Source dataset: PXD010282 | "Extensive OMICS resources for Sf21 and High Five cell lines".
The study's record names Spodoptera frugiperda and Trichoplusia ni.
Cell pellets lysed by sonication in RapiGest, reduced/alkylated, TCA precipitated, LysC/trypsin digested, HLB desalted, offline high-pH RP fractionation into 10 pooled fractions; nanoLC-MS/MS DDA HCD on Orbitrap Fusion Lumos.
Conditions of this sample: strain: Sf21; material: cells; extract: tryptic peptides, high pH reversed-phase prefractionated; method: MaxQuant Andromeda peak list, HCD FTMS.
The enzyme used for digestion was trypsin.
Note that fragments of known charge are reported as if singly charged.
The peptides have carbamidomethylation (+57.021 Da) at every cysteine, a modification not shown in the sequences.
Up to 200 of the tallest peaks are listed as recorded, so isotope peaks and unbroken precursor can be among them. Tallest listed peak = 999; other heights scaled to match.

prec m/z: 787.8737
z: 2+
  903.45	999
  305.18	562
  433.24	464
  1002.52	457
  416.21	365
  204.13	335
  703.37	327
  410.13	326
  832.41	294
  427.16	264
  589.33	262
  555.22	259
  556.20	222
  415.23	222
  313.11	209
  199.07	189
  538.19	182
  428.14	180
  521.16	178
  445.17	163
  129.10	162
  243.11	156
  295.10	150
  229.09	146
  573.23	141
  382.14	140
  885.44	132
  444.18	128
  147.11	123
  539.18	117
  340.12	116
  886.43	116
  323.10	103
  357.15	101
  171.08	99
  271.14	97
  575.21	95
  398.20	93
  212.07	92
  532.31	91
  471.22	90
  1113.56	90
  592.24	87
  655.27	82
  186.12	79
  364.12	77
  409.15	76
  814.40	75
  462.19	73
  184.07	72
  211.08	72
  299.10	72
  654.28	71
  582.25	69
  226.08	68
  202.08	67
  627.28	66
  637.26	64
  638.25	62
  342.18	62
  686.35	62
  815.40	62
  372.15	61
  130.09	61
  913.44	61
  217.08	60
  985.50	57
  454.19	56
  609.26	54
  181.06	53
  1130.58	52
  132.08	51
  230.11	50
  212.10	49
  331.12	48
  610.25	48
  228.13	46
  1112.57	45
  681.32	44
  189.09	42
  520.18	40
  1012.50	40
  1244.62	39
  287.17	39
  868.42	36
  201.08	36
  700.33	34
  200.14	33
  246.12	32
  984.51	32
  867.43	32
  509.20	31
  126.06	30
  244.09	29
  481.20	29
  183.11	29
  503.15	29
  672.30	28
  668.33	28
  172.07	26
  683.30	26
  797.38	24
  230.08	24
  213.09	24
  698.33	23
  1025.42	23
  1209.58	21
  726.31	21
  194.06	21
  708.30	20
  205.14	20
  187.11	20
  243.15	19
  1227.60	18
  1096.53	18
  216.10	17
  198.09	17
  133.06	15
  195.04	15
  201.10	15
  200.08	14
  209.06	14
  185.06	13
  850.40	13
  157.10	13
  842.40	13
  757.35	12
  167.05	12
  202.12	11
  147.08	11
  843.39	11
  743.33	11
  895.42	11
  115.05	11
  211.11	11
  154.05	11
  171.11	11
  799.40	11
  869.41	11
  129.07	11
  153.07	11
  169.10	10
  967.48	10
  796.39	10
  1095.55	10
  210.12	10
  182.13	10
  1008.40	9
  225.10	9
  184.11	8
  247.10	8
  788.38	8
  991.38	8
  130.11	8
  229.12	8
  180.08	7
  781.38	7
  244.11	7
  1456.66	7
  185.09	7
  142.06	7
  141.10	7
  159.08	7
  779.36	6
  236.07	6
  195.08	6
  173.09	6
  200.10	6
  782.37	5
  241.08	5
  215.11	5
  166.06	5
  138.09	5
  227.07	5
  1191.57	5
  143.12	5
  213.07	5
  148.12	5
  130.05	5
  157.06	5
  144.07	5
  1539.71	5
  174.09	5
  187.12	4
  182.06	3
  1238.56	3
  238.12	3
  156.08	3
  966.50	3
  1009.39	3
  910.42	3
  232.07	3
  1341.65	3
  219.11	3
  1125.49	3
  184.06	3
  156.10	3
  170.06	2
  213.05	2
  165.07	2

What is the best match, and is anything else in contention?
ESNNQVAENGVQTGK (confidence 0.99)

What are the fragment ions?
- 129.10: y(1)-H2O
- 130.09: y(1)-NH3
- 130.11: y(1)-H2O isotope
- 143.12: int(VA-CO)
- 147.11: y(1)
- 148.12: y(1) isotope
- 157.10: int(GV)
- 159.08: int(TG)
- 171.11: int(VA)
- 172.07: int(NG)
- 174.09: int(SN-CO)
- 184.07: int(SN-H2O)
- 186.12: y(2)-H2O
- 187.11: y(2)-NH3
- 187.12: y(2)-H2O isotope
- 189.09: a(2)
- 199.07: b(2)-H2O
- 200.08: b(2)-H2O isotope
- 200.14: int(QV-CO)
- 202.08: int(SN)
- 202.12: int(QT-CO)
- 204.13: y(2)
- 205.14: y(2) isotope
- 212.10: int(QT-H2O)
- 215.11: int(NQ-CO)
- 216.10: int(EN-CO)
- 217.08: b(2)
- 226.08: int(EN-H2O)
- 228.13: int(QV)
- 229.09: int(NN)
- 230.11: int(QT)
- 243.11: int(NQ)
- 244.09: int(EN)
- 244.11: int(NQ) isotope
- 271.14: int(NGV)
- 287.17: y(3)-H2O
- 305.18: y(3)
- 313.11: b(3)-H2O
- 331.12: b(3)
- 342.18: int(NQV)
- 357.15: int(NNQ)
- 372.15: int(AENG)
- 415.23: y(4)-H2O
- 416.21: y(4)-NH3
- 427.16: b(4)-H2O
- 428.14: b(4)-NH3
- 433.24: y(4)
- 444.18: int(SNNQ)
- 445.17: b(4)
- 532.31: y(5)
- 555.22: b(5)-H2O
- 556.20: b(5)-NH3
- 573.23: b(5)
- 589.33: y(6)
- 654.28: b(6)-H2O
- 655.27: b(6)-NH3
- 672.30: b(6)
- 686.35: y(7)-NH3
- 703.37: y(7)
- 726.31: b(7)-NH3
- 743.33: b(7)
- 779.36: precursor-NH3++
- 814.40: y(8)-H2O
- 815.40: y(8)-NH3
- 832.41: y(8)
- 885.44: y(9)-H2O
- 886.43: y(9)-NH3
- 903.45: y(9)
- 984.51: y(10)-H2O
- 985.50: y(10)-NH3
- 1002.52: y(10)
- 1025.42: b(10)-H2O
- 1112.57: y(11)-H2O
- 1113.56: y(11)-NH3
- 1130.58: y(11)
- 1227.60: y(12)-NH3
- 1244.62: y(12)
- 1341.65: y(13)-NH3